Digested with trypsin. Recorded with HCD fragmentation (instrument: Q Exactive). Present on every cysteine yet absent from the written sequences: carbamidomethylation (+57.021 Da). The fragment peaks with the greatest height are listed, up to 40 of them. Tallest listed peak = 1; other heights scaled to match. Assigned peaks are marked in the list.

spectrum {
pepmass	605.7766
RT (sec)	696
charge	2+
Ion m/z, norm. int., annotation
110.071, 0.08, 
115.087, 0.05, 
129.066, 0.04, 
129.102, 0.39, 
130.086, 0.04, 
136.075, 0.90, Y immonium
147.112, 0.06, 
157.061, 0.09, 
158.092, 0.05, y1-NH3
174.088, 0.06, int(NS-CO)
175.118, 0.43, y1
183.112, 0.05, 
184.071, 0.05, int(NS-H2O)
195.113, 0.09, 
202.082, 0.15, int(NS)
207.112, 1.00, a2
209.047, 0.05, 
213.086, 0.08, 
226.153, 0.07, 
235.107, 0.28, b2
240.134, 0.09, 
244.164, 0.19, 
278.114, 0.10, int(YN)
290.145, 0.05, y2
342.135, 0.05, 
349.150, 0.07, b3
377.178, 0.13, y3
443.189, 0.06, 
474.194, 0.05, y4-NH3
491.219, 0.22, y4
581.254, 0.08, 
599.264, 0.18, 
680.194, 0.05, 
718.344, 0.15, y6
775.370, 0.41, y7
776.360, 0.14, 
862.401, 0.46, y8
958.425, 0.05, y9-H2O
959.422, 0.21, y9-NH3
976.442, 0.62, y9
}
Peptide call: AYNSGNLNSDR, very strong
Error: +1.0 ppm
Cleavages seen: 8 of 10
Neutral mass: 1209.539 Da